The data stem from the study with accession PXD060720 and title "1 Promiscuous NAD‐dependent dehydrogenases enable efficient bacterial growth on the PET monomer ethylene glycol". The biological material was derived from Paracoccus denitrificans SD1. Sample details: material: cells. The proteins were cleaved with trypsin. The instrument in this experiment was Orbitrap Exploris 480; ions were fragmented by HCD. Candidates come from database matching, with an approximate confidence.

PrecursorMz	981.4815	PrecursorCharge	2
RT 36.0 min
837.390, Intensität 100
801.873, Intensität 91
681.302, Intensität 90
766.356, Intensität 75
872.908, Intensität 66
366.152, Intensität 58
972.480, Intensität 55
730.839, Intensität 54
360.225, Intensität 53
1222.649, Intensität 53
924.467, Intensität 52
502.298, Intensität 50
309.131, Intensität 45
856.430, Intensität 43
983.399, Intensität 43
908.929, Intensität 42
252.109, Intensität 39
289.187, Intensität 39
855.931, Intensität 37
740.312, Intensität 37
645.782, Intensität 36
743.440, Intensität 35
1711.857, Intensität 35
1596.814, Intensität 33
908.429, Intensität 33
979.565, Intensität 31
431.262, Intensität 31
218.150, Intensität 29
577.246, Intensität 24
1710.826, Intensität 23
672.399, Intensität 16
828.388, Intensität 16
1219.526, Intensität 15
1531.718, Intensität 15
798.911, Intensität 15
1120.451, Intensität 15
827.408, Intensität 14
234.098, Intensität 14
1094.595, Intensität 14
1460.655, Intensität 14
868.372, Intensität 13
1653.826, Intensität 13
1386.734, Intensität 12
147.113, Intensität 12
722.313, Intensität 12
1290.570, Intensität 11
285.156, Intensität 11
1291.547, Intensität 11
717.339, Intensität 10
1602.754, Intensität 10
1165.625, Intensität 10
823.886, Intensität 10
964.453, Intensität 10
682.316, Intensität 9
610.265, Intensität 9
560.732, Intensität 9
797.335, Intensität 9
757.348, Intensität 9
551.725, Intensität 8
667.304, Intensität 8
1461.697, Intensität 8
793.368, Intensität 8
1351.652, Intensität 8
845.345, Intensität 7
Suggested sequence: GGHGGPNYGADHVAAVAAAAAK
Certainty: secure
Monoisotopic mass: 1960.9504 Da
Explained intensity: 90%
Bond coverage: 19 of 21
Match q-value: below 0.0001
Protein match: Phospho-2-dehydro-3-deoxyheptonate aldolase (Pden_4791, A1BBF8)
Organism: Paracoccus denitrificans
Observed mass: 1960.948 Da
Ion assignments:
| m/z | ion |
|---|---|
| 147.11 | y1 |
| 218.15 | y2 |
| 234.10 | b3-H2O |
| 252.11 | b3 |
| 285.16 | AAAA internal |
| 289.19 | y3 |
| 309.13 | b4 |
| 360.23 | y4 |
| 366.15 | b5 |
| 431.26 | y5 |
| 502.30 | y6 |
| 551.73 | b12-H2O++ |
| 560.73 | b12++ |
| 577.25 | b7 |
| 610.27 | b13++ |
| 645.78 | b14++ |
| 672.40 | y8 |
| 681.30 | b15++ |
| 730.84 | b16++ |
| 740.31 | b8 |
| 743.44 | y9 |
| 757.35 | b17-H2O++ |
| 766.36 | b17++ |
| 793.37 | b18-NH3++ |
| 797.34 | b9 |
| 798.91 | y17++ |
| 801.87 | b18++ |
| 828.39 | b19-H2O++ |
| 837.39 | b19++ |
| 855.93 | y19++ |
| 856.43 | y19++ isotope |
| 868.37 | b10 |
| 872.91 | b20++ |
| 908.43 | b21++ |
| 908.93 | b21++ isotope |
| 924.47 | y20++ |
| 972.48 | parent-H2O++ |
| 979.57 | y11 |
| 983.40 | b11 |
| 1094.60 | y12 |
| 1120.45 | b12 |
| 1165.63 | y13 |
| 1219.53 | b13 |
| 1222.65 | y14 |
| 1290.57 | b14 |
| 1460.66 | b16 |
| 1531.72 | b17 |
| 1596.81 | y17 |
| 1602.75 | b18 |
| 1653.83 | y18 |